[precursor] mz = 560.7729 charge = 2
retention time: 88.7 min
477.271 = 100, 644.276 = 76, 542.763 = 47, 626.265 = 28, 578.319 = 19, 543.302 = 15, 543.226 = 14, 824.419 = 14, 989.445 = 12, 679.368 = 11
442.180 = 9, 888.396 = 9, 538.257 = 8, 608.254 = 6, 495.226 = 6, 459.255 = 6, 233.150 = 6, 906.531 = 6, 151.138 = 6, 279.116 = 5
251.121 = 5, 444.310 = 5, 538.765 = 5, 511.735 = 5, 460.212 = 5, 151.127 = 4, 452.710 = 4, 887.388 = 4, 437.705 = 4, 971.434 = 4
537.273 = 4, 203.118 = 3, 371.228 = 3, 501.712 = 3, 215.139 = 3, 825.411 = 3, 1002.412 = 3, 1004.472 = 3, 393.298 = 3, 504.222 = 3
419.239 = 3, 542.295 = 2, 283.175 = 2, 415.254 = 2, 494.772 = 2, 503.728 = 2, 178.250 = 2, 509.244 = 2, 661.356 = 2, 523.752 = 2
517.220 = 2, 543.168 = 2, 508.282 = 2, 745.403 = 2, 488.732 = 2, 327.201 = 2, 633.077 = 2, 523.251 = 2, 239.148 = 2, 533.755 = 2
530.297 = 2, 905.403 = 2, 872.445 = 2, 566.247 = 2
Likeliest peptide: FMYTTPFTL 0.99
Molecular formula: C55H77N9O14S; Precursor error: +0.2 ppm; Matched intensity: 61%; Cleavages seen: 6 of 8; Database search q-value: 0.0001; Protein match: Dedicator of cytokinesis protein 8 (DOCK8, Q8NF50); Protein positions: 1893-1901; Organism: Homo sapiens; Measured neutral mass: 1119.531 Da; Residues whose order the peaks leave open: F1-M2, P6-F7
Fragment matches: y2 = 233.150; y4 = 477.271; y5 = 578.319; y6 = 679.368; b2 = 279.116; b3 = 442.180; b4 = 543.226; b5 = 644.276; b7 = 888.396; b8 = 989.445; y2-H2O = 215.139; y4-H2O = 459.255; y6-H2O = 661.356; y7-H2O = 824.419; b5-H2O = 626.265; b8-H2O = 971.434; a2 = 251.121

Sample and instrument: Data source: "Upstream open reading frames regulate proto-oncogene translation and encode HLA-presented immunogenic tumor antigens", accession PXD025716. Species of origin: Homo sapiens. The experiment did not involve protease digestion of the sample. Precursor fragmentation: CID.